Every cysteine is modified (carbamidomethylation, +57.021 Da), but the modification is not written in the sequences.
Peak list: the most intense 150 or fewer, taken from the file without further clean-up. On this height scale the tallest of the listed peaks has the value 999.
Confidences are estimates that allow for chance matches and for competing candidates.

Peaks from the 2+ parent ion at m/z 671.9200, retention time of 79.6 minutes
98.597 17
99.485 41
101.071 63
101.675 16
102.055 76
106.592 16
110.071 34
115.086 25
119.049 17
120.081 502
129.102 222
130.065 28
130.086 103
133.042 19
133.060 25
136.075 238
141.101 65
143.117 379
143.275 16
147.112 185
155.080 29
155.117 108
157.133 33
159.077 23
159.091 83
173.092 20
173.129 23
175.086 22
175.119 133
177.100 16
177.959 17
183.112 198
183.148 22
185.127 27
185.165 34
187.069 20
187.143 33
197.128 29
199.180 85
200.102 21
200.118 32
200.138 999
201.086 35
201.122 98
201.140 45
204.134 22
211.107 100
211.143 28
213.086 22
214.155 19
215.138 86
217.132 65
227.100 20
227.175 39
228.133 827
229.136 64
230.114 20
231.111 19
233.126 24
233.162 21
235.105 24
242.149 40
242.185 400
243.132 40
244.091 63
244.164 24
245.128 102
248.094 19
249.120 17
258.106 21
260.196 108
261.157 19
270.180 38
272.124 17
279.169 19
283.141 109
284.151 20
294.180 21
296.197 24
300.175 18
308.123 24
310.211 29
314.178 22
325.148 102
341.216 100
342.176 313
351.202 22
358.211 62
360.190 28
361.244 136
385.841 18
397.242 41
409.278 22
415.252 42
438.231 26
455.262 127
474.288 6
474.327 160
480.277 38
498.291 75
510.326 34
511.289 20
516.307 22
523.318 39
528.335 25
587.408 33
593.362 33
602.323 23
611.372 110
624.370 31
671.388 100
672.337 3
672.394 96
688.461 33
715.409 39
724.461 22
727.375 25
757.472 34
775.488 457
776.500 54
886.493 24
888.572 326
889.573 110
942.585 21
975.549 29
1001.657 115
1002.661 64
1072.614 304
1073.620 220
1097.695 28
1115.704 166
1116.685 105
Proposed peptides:
  NLNLISTILTLK, almost certain, 99%
Modifications: none
Calculated mass: 1341.8232 Da
Bond coverage: 10 of 11
Source protein: DNA-directed RNA polymerase subunit beta'' (rpoC2, A0T0D9)
Position in protein: 790-801
Neutral mass: 1341.825 Da
Order taken from the database: N1-L2
Identified fragments: [(129.10, "y1-18"), (130.09, "y1-17"), (147.11, "y1"), (173.13, "IS-28 internal"), (183.11, "IS-18 internal"), (187.14, "TI-28 internal"), (197.13, "TI-18 internal"), (199.18, "LI-28 internal"), (200.14, "a2"), (201.12, "IS internal"), (201.14, "a2 13C"), (211.11, "b2-17"), (215.14, "TI internal"), (227.18, "LI internal"), (228.13, "b2"), (229.14, "b2 13C"), (242.19, "y2-18"), (260.20, "y2"), (314.18, "a3"), (325.15, "b3-17"), (341.22, "LNL internal"), (342.18, "b3"), (361.24, "y3"), (415.25, "LIST internal"), (438.23, "b4-17"), (455.26, "b4"), (474.33, "y4"), (587.41, "y5"), (688.46, "y6"), (757.47, "y7-18"), (775.49, "y7"), (888.57, "y8"), (889.57, "y8 13C"), (1001.66, "y9"), (1002.66, "y9 13C"), (1097.70, "y10-18"), (1115.70, "y10")]

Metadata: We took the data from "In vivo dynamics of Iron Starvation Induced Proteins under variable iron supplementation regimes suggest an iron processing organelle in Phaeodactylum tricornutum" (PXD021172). The sample was obtained from Phaeodactylum tricornutum. Sample conditions: material: cells. Digestion: trypsin. Spectra were acquired on Q Exactive Plus.